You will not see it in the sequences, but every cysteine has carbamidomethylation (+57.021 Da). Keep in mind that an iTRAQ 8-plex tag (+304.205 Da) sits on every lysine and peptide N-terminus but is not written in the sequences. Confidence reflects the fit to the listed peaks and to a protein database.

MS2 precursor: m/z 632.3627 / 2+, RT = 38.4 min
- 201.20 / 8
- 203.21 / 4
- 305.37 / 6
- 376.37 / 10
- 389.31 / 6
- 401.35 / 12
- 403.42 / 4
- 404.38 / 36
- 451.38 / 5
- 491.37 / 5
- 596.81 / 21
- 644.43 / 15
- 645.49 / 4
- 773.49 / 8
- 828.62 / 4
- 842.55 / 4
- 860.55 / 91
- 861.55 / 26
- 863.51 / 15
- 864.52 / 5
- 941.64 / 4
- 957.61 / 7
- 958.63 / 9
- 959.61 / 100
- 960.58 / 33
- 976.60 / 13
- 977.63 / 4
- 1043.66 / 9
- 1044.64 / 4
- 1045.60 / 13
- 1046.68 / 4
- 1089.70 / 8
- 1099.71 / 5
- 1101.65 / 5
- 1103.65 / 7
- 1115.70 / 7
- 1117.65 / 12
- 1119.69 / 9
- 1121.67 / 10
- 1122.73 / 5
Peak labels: 401.35 -> y3 +LLR; 644.43 -> y5 +NE; 773.49 -> y6 +E; 860.55 -> y7 +S; 404.38 -> b1 +V; 491.37 -> b2 +S; 863.51 -> b5 +ENE; 976.60 -> b6 +L; 1089.70 -> b7 +L; 842.55 -> y7-H2O; 958.63 -> b6-H2O; 959.61 -> b6-NH3; 376.37 -> a1; 645.49 -> y5 M+1; 861.55 -> y7 M+1; 864.52 -> b5 M+1; 960.58 -> b6-NH3 M+1; 977.63 -> b6 M+1
Call: VSENELLR (firm)
Mods: only the fixed ones; Calculated mass: 1262.7137 Da; Bond coverage: 6 of 7; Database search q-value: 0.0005; Stretches of unproven order: N4-E5

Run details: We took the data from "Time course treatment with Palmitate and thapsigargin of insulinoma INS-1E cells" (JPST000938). The sample is from Rattus rattus. Rat INS-1E insulinoma cells were treated with palmitate or thapsigargin over a time course (0, 4, 16, 24 h) in biological duplicate, each set labelled with iTRAQ 8-plex. The study maps the beta-cell proteome response to lipotoxicity and ER stress. Recorded for this sample: material: INS-1E insulinoma cells; strain: INS-1E. The protein sample was treated with trypsin for digestion. Instrument: LTQ Orbitrap Velos; fragmentation: CID. Expect fragment mass errors of up to 0.5 m/z.